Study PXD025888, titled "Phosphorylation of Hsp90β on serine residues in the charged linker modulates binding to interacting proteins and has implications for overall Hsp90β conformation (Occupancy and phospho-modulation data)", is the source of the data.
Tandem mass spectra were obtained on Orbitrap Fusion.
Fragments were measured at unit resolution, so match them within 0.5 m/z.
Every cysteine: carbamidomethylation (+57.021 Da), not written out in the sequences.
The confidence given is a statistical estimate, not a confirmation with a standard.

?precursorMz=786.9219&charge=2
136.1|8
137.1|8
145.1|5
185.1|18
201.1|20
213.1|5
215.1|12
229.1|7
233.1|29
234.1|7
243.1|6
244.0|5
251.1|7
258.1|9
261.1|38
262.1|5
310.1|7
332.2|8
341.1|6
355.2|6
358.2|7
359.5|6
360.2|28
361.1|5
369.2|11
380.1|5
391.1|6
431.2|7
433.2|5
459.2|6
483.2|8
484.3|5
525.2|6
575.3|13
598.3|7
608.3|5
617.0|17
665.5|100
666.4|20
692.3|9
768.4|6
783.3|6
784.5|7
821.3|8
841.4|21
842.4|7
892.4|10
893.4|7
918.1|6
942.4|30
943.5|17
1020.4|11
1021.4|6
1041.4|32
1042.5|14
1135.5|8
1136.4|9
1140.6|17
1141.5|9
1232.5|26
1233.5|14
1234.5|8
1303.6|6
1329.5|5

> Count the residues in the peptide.
Its length is 15 residues.

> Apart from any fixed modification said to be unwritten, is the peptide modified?
Yes, the following: a heavy SILAC label on K15.

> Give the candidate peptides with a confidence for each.
TAPYVVTGSVDQTVK[Label:13C(6)15N(2)] [99%]

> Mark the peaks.
136.1 (imm(Y)) | 137.1 (y1-H2O) | 145.1 (a2) | 355.2 (y3) | 433.2 (b4) | 483.2 (y4) | 598.3 (y5) | 784.5 (y7) | 841.4 (y8) | 842.4 (y8 M+1) | 942.4 (y9) | 943.5 (y9 M+1) | 1041.4 (y10) | 1042.5 (y10 M+1) | 1140.6 (y11) | 1141.5 (y11 M+1) | 1303.6 (y12)

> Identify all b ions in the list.
b4.

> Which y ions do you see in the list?
y3, y4, y5, y7, y8, y9, y10, y11 and y12.